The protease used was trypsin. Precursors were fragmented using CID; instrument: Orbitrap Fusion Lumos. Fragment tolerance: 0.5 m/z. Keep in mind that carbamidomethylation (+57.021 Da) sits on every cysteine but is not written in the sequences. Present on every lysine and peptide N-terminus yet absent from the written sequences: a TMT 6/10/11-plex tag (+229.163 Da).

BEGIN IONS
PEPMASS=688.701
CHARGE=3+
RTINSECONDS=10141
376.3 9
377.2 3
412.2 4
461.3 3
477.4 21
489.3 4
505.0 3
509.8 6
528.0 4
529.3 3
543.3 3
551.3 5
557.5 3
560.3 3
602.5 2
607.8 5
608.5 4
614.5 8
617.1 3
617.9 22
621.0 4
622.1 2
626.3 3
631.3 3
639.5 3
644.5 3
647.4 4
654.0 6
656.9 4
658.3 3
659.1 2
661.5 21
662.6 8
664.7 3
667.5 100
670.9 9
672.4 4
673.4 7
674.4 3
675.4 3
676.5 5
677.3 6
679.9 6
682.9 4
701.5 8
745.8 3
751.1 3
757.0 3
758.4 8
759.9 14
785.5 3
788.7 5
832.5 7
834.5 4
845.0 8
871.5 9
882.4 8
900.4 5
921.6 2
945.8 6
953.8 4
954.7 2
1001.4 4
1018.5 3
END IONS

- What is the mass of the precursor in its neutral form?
  Taking the proton mass 1.00728 off the m/z and then multiplying by 3 gives 2063.081 Da.

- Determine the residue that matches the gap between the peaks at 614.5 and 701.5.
  It works out to 87.0, which fits serine (S) (residue mass 87.0).

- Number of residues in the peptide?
  14 amino acid residues.

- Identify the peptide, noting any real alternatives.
  DLANDIM[Oxidation]TLMSHTK, 0.99

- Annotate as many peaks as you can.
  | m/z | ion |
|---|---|
| 376.3 | y_1 |
| 477.4 | y_2 |
| 614.5 | y_3 |
| 701.5 | y_4 |
| 832.5 | y_5 |
| 758.4 | b_5 |
| 871.5 | b_6 |
| 1018.5 | b_7 |
| 377.2 | y_1 iso1 |

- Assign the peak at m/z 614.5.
  The ion y_3 accounts for m/z 614.5: the last 3 residues (HTK), charge 1+.

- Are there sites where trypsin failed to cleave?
  No site was missed.

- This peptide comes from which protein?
  AP-3 complex subunit delta-1 (AP3D1, O14617), residues 146 to 159.